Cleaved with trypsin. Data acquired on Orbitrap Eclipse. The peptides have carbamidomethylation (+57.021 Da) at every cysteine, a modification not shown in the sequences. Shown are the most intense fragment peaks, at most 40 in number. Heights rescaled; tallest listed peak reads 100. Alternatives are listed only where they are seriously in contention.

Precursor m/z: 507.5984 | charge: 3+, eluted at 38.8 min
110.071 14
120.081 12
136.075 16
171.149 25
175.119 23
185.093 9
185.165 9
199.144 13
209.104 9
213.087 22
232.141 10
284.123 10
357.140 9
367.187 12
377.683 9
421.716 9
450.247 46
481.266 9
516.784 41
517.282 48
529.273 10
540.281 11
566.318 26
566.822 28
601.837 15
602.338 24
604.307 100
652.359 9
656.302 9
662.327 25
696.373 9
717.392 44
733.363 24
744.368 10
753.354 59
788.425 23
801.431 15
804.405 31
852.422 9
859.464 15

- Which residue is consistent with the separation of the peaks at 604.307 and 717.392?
  Peak-to-peak difference 113.085; matches leucine or isoleucine (L/I), residue mass 113.084.

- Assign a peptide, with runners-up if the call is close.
  HALQPDAAISNVER (99%)

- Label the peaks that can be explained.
  175.119  y1
604.307  y5
717.392  y6
788.425  y7
859.464  y8
209.104  b2
450.247  b4
662.327  b6
733.363  b7
367.187  b7++
804.405  b8
185.093  int(PD-CO)
213.087  int(PD)
284.123  int(PDA)
110.071  H immonium